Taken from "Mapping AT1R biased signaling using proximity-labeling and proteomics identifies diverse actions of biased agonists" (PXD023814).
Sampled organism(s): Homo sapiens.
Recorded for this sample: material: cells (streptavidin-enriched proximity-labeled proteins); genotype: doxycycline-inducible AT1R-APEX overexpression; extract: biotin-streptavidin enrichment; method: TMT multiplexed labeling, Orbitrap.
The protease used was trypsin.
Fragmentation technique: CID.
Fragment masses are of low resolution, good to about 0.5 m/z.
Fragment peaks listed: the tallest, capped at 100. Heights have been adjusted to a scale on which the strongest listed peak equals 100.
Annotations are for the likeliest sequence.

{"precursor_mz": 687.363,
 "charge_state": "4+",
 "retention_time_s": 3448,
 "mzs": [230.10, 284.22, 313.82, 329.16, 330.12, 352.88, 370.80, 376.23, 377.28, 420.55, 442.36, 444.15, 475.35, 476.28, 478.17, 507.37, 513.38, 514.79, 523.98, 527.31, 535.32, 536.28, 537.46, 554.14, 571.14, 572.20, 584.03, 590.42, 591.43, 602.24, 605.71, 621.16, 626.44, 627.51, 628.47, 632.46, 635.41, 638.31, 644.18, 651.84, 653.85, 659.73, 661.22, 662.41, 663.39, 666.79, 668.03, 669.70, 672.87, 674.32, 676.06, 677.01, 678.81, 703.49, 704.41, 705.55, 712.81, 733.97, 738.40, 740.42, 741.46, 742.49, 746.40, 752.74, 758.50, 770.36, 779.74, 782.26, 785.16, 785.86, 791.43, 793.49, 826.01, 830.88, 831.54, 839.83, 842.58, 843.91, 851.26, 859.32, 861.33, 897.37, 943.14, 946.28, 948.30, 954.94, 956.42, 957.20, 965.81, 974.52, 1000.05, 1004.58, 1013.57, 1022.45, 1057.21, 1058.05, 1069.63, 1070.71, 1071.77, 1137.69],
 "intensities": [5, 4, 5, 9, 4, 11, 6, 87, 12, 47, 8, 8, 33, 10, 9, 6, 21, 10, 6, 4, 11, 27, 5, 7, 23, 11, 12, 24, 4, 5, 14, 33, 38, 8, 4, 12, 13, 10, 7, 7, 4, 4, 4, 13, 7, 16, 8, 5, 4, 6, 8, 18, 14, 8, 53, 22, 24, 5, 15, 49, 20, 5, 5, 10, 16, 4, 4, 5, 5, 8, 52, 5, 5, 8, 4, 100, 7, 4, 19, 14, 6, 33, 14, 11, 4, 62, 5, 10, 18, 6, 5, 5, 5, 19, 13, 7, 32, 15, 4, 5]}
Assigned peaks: y1 +K[TMT6plex] at 376.23, y2 +V at 475.35, y3 +D at 590.42, y4 +N at 704.41, y4^2 at 352.88, y9^2 at 662.41, y13^2 at 839.83, y14^2 +D at 897.37, y15^2 +D at 954.94, b1 +[TMT6plex]-V at 329.16, b2 +I at 442.36, b3 +A at 513.38, b4 +I at 626.44, b5 +N at 740.42, b8 +VDD at 1069.63, b11^2 +PDA at 677.01, b14^2 +ANY at 851.26, b16^2 +ND at 965.81, b10-18^2 at 632.46, y1 13C at 377.28, y2 13C at 476.28, y3 13C at 591.43, b4 13C at 627.51, y4 13C at 705.55, b5 13C at 741.46, b8 13C at 1070.71
Suggested sequence: [TMT6plex]-VIAINVDDPDAANYNDINDVK[TMT6plex] (99%)
Chemical formula: C114[13C]8H194N28[15N]2O41
Explained intensity: 51%
Backbone bonds with an ion: 16 of 20
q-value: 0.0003
Species: Homo sapiens
Observed mass: 2745.423 Da
Order not shown by the fragments: P9-A11, N13-Y14, N15-D16